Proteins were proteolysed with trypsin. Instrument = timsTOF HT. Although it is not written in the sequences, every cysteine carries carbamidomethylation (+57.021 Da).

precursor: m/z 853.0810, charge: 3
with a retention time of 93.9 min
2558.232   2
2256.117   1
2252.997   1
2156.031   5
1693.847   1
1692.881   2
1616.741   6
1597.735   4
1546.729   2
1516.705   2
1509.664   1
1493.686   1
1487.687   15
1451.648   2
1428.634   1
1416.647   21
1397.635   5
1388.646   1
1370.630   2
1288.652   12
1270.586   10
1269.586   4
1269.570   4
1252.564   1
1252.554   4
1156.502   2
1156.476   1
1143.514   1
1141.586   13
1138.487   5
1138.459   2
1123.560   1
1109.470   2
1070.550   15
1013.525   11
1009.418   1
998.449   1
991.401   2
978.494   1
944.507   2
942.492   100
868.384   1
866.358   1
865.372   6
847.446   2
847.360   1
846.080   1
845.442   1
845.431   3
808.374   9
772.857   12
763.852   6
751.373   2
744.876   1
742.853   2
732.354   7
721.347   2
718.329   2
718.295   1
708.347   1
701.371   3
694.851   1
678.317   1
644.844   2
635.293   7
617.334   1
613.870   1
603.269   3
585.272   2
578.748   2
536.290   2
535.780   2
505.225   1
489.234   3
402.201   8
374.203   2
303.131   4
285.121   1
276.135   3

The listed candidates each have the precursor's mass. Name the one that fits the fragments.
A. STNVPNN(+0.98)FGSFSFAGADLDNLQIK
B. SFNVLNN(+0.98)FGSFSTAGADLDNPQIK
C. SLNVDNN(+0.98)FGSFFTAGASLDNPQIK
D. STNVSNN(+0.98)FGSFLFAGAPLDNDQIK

Result: D, STNVSNN(+0.98)FGSFLFAGAPLDNDQIK. Match counts for b and y ions: 3 for A, 7 for B, 0 for C and 23 for D.

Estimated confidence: 0.95
Lower-ranked matches: STNVSN(+0.98)NFGSFLFAGAPLDNDQIK [0.05]
Peak identities for the first candidate: 942.492 is y8; 1416.647 is b13; 1070.550 is y10; 1487.687 is b14; 1141.586 is y11; 1288.652 is y12; 1013.525 is y9; 402.201 is b4; 732.354 is y6; 865.372 is b8; 2156.031 is y20; 1138.487 is b11-H2O; 1269.570 is b12; 1252.554 is b12-NH3; 1597.735 is b16-H2O; 303.131 is b3; 276.135 is int FAG; 701.371 is y13^2; 603.269 is b6; 489.234 is b5; 845.431 is y7; 1692.881 is y16; 1156.502 is b11; 374.203 is a4; 585.272 is b6-H2O; 535.780 is y10^2; 991.401 is b10-H2O; 1388.646 is a13; 1009.418 is b10; 718.295 is b7; 285.121 is b3-H2O; 847.360 is b8-H2O; 1123.560 is y11-H2O; 617.334 is y5